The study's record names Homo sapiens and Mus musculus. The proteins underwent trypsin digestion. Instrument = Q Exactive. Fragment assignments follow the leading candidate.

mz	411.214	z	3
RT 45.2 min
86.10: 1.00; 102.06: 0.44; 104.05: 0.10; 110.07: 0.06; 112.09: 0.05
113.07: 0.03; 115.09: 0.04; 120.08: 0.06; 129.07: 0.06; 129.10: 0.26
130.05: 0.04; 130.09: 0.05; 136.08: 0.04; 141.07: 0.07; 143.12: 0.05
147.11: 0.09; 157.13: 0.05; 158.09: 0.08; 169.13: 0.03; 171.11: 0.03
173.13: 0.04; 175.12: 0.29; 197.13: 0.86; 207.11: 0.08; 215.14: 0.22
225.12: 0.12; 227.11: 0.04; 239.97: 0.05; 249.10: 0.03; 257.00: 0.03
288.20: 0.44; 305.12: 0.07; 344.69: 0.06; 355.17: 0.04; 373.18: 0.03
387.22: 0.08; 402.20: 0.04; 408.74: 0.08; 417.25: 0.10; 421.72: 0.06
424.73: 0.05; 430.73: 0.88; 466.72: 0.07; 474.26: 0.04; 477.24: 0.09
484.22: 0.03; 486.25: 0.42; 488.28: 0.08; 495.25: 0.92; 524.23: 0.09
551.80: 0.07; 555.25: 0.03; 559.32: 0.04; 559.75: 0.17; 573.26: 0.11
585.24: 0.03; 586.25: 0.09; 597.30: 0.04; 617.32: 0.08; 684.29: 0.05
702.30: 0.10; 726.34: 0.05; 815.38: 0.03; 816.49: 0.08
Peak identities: {"86.10": "imm. L/I", "102.06": "a1", "112.09": "imm. R-NH3", "158.09": "y1-NH3", "175.12": "y1", "215.14": "a2", "225.12": "b2-H2O", "288.20": "y2", "355.17": "ESR-H2O internal", "373.18": "ESR internal", "387.22": "y6++", "417.25": "y3", "421.72": "y7-H2O++", "430.73": "y7++", "486.25": "y8-H2O++", "488.28": "y4", "495.25": "y8++", "551.80": "y9++", "597.30": "b5-H2O", "617.32": "y5", "726.34": "b6-H2O", "815.38": "b7"}
Assignment: ELESREAELR
Confidence: 99%
Modifications: none; Chemical formula: C50H86N16O20; Calculated mass: 1230.6204 Da; Matched intensity: 61%; Protein: MICOS complex subunit MIC25 (CHCHD6, Q9BRQ6); Stretches of unproven order: none